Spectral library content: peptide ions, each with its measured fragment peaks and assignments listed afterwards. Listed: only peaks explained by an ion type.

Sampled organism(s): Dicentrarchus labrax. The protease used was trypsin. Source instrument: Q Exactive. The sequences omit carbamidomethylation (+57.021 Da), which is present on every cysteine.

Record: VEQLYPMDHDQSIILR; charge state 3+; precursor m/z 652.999
<peaks>
1) picco 136.076 int. 36 [immonium Y]
2) picco 175.119 int. 19 [y1]
3) picco 199.180 int. 56 [internal II-CO]
4) picco 201.123 int. 44 [a2]
5) picco 214.155 int. 15 [internal QL-CO]
6) picco 227.175 int. 36 [internal II]
7) picco 229.118 int. 32 [b2]
8) picco 240.098 int. 16 [internal EQ-H2O]
9) picco 242.150 int. 12 [internal QL]
10) picco 258.108 int. 15 [internal EQ]
11) picco 344.127 int. 11 [internal PMD]
12) picco 357.176 int. 28 [b3]
13) picco 491.277 int. 12 [y8++]
14) picco 540.272 int. 26 [y9-NH3++]
15) picco 548.791 int. 10 [y9++]
16) picco 601.403 int. 11 [y5]
17) picco 662.837 int. 100 [y11++]
18) picco 729.461 int. 26 [y6]
19) picco 744.368 int. 37 [y12++]
20) picco 844.488 int. 25 [y7]
21) picco 856.428 int. 12 [y14-NH3++]
22) picco 981.547 int. 23 [y8]
23) picco 1079.537 int. 18 [y9-NH3]
24) picco 1096.573 int. 20 [y9]
25) picco 1227.613 int. 12 [y10]
26) picco 1324.667 int. 37 [y11]
</peaks>
Conf.: very high, 99%

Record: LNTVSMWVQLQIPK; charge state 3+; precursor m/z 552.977
<peaks>
1) picco 129.102 int. 21 [y1-H2O]
2) picco 130.086 int. 11 [y1-NH3]
3) picco 147.113 int. 20 [y1]
4) picco 159.092 int. 100 [immonium W]
5) picco 173.128 int. 10 [internal TV-CO]
6) picco 183.113 int. 11 [internal TV-H2O]
7) picco 201.123 int. 19 [internal TV]
8) picco 228.134 int. 27 [b2]
9) picco 242.150 int. 20 [internal QL]
10) picco 244.165 int. 74 [y2]
11) picco 357.249 int. 18 [y3]
12) picco 370.208 int. 34 [internal QLQ]
13) picco 405.159 int. 11 [internal SMW]
14) picco 485.305 int. 11 [y4]
15) picco 598.392 int. 26 [y5]
16) picco 709.425 int. 23 [y6-NH3]
17) picco 726.451 int. 39 [y6]
</peaks>
Conf.: very high, 99%

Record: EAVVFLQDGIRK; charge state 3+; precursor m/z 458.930
<peaks>
1) picco 101.071 int. 35 [immonium Q]
2) picco 102.055 int. 24 [a1]
3) picco 120.081 int. 100 [immonium F]
4) picco 129.102 int. 32 [y1-H2O]
5) picco 147.113 int. 20 [y1]
6) picco 173.092 int. 25 [a2]
7) picco 201.087 int. 21 [b2]
8) picco 473.319 int. 49 [y4]
9) picco 488.783 int. 36 [y8++]
10) picco 588.348 int. 50 [y5]
11) picco 716.404 int. 77 [y6]
12) picco 829.488 int. 38 [y7]
</peaks>
Conf.: very high, 99%

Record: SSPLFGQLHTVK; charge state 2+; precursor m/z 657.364
<peaks>
1) picco 101.071 int. 37 [immonium Q]
2) picco 110.072 int. 13 [immonium H]
3) picco 120.081 int. 23 [immonium F]
4) picco 129.102 int. 25 [y1-H2O]
5) picco 130.087 int. 18 [y1-NH3]
6) picco 147.076 int. 20 [a2]
7) picco 147.113 int. 35 [y1]
8) picco 246.181 int. 12 [y2]
9) picco 254.113 int. 32 [b3-H2O]
10) picco 272.125 int. 18 [b3]
11) picco 347.228 int. 19 [y3]
12) picco 358.212 int. 14 [internal PLF]
13) picco 484.288 int. 22 [y4]
14) picco 570.331 int. 54 [y10++]
15) picco 782.450 int. 70 [y7]
16) picco 929.518 int. 100 [y8]
17) picco 1042.599 int. 18 [y9]
18) picco 1139.653 int. 14 [y10]
</peaks>
Conf.: very high, 99%